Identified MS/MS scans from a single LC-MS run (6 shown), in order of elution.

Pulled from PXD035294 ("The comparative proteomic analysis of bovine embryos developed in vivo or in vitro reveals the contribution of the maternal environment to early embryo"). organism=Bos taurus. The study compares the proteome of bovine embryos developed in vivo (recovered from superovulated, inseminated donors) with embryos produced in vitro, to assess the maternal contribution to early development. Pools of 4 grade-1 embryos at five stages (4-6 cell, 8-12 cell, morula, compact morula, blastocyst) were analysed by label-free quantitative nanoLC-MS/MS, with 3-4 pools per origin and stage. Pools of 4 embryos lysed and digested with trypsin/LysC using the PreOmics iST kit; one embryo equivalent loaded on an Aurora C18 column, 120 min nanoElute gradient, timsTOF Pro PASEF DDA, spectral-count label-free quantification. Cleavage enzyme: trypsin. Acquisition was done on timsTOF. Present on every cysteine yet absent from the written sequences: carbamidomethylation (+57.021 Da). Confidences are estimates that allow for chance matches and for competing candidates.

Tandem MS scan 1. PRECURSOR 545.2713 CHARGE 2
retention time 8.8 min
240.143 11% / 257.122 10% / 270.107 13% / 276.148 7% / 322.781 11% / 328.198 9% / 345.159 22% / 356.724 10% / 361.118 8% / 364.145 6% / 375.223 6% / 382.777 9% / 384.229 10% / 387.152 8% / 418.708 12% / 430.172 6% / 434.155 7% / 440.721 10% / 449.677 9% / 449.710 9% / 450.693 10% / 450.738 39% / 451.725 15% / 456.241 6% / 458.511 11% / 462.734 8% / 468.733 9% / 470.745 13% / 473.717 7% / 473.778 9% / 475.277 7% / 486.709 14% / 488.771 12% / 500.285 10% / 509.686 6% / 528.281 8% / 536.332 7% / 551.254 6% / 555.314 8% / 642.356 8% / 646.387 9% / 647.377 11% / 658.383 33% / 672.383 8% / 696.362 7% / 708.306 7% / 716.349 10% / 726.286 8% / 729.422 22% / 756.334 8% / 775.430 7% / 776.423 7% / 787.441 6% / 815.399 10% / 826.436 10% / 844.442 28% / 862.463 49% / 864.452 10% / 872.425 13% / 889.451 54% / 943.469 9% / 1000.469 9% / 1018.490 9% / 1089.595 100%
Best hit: AECALAQQAK, 0.90
Matched peaks:
ion	m/z
y3-H2O	328.198
b3	361.118
y5-NH3	528.281
y6	658.383
y7	729.422
y8-NH3	872.425
y8	889.451
y9-H2O	1000.469
y9	1018.490

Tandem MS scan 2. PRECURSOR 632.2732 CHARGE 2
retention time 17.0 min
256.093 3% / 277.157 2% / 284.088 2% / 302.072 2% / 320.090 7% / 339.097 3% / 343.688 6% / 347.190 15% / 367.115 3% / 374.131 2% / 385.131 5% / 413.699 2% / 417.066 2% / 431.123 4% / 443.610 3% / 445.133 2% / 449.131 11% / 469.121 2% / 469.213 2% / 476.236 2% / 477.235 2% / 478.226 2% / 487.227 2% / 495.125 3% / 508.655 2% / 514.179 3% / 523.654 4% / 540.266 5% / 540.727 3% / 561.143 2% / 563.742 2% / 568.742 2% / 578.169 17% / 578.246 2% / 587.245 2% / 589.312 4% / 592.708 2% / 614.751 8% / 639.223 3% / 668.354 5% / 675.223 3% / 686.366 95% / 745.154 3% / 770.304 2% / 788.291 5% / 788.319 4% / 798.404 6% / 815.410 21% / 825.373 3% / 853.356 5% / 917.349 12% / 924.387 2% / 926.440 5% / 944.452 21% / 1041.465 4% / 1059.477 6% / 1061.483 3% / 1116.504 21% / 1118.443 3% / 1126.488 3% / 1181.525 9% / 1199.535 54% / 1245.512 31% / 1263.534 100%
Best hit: M(+15.99)GDEEPLEAEK, 0.99
Matched peaks:
ion	m/z
b3-CH4SO	256.093
b3	320.090
y6++	343.688
y3	347.190
b4-CH4SO	385.131
b4-H2O	431.123
b4	449.131
y4	476.236
int. PLEAE	540.266
b5	578.169
y5	589.312
y6-H2O	668.354
b6	675.223
y6	686.366
b7-H2O	770.304
b7	788.319
y7	815.410
b8-CH4SO	853.356
b8	917.349
b9-CH4SO	924.387
y8-H2O	926.440
y8	944.452
y9-H2O	1041.465
y9	1059.477
y10	1116.504
precursor	1263.534

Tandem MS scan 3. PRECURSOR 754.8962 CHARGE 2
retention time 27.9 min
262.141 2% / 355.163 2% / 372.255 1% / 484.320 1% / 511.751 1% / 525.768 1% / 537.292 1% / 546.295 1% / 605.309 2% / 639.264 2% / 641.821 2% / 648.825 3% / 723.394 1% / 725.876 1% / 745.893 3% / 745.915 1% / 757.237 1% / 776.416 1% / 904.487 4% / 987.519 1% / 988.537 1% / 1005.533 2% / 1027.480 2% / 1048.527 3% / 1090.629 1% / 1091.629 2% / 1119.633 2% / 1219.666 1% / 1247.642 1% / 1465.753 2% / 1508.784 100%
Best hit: LITREYQTIEDK, 0.90
Matched peaks:
ion	m/z
y2	262.141
b4	484.320
y5	605.309
y10++	641.821
precursor-H2O++	745.893
b6	776.416
b7	904.487
b8-H2O	987.519
b8	1005.533
a10	1219.666
b10	1247.642
precursor	1508.784

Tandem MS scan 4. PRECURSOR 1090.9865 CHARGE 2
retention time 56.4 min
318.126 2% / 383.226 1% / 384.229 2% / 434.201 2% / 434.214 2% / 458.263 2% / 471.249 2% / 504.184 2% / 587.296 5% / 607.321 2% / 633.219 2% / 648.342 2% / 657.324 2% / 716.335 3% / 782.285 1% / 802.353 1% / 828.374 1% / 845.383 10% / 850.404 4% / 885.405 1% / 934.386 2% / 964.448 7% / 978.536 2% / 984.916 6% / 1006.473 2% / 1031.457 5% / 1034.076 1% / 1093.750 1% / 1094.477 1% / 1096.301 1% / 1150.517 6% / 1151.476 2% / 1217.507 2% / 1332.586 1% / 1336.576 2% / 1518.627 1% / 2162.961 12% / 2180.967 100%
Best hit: LVTSGEEEWGENSDTIMQR, 0.99
Matched peaks:
ion	m/z
b4-H2O	383.226
y3	434.214
b5	458.263
b6	587.296
y5	648.342
b7	716.335
b8	845.383
y7	850.404
y16++	934.386
y8	964.448
y17++	984.916
b9	1031.457
y10	1150.517
b11	1217.507
y11	1336.576
precursor	2180.967

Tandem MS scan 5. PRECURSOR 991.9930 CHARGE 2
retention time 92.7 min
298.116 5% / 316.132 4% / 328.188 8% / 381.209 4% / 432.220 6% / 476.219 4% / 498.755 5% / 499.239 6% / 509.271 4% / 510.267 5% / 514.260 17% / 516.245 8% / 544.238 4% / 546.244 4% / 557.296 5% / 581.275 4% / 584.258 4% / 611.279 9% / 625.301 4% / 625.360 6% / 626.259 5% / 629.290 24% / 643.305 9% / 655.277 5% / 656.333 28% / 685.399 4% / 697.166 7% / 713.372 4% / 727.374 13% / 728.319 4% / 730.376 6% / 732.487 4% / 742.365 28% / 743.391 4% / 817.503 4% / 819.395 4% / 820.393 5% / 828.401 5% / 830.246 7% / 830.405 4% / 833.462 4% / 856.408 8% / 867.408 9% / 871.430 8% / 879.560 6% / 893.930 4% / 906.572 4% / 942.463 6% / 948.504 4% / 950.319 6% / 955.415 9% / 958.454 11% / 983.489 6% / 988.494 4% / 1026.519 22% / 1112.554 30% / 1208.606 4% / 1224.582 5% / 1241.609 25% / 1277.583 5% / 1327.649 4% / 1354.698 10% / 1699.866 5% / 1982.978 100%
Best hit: VVEWDIQSGLEAFQSFK, 0.99
Matched peaks:
ion	m/z
b3	328.188
y3	381.209
y4	509.271
b4	514.260
int. EWDI	544.238
b5-H2O	611.279
b5	629.290
y5	656.333
y6	727.374
b6	742.365
y14-H2O++	819.395
y14++	828.401
y7	856.408
y16++	942.463
precursor-NH3++	983.489
y9	1026.519
y11-NH3	1224.582
y11	1241.609
b12	1327.649
y12	1354.698
precursor	1982.978

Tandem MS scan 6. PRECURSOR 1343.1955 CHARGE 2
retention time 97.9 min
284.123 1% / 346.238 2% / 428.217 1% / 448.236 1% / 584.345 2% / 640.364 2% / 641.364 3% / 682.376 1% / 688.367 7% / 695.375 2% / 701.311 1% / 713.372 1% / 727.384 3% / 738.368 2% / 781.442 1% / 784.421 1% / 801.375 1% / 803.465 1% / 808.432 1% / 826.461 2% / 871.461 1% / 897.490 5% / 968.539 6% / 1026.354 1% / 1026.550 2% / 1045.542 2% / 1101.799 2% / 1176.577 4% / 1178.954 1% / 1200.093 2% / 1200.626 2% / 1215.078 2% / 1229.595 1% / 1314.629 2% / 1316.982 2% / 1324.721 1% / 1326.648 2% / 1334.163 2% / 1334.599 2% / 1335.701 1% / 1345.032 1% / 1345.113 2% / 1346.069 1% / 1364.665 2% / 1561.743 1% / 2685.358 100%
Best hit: VLGGAELSVAAGVAEGQMENILQEATK, 0.90
Matched peaks:
ion	m/z
y4	448.236
b7	640.364
b8	727.384
b9	826.461
b10	897.490
b11	968.539
y9	1045.542
y10	1176.577
y24-NH3++	1200.093
b15	1324.721
precursor-H2O++	1334.163
y14	1561.743
precursor	2685.358